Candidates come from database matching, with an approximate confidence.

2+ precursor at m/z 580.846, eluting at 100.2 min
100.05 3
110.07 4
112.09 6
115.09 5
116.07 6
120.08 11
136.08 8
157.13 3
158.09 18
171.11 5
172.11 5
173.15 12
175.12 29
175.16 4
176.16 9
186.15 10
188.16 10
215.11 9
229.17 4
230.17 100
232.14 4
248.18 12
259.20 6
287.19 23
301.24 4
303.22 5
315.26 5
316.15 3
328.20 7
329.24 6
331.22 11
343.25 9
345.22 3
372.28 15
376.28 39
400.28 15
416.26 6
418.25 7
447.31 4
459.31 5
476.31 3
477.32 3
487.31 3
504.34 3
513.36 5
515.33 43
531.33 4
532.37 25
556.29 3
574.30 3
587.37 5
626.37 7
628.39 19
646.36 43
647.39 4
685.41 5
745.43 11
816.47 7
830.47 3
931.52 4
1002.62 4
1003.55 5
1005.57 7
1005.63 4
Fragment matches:
m/z 175.12: y1
m/z 232.14: y2
m/z 345.22: y3
m/z 416.26: y4
m/z 515.33: y5
m/z 830.47: y8
m/z 331.22: b1
m/z 418.25: b2
m/z 531.33: b3
m/z 646.36: b4
m/z 745.43: b5
m/z 816.47: b6
m/z 158.09: y1-NH3
m/z 215.11: y2-NH3
m/z 328.20: y3-NH3
m/z 303.22: a1
m/z 316.15: internal SLD
m/z 112.09: imm. R-NH3
m/z 230.17: whole tag
Plausible peptides:
1. [TMT6plex]-TSLDVALGR, 0.99
Calculated monoisotopic mass: 1159.6764 Da
Matched intensity: 47%
Bonds covered: 8 of 8
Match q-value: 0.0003
Probable co-eluting peptide: [TMT6plex]-GIIDGVK[TMT6plex], 2+, precursor 580.38. Ions: y1 376.28, b2 400.28, b3 513.36, y3 532.37, b4 628.39, y4 647.39, b5 685.41

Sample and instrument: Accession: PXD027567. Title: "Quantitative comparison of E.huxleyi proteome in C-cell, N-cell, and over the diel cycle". This sample is of Emiliania huxleyi origin. Digest: trypsin. Recorded with HCD fragmentation (instrument: Q Exactive HF).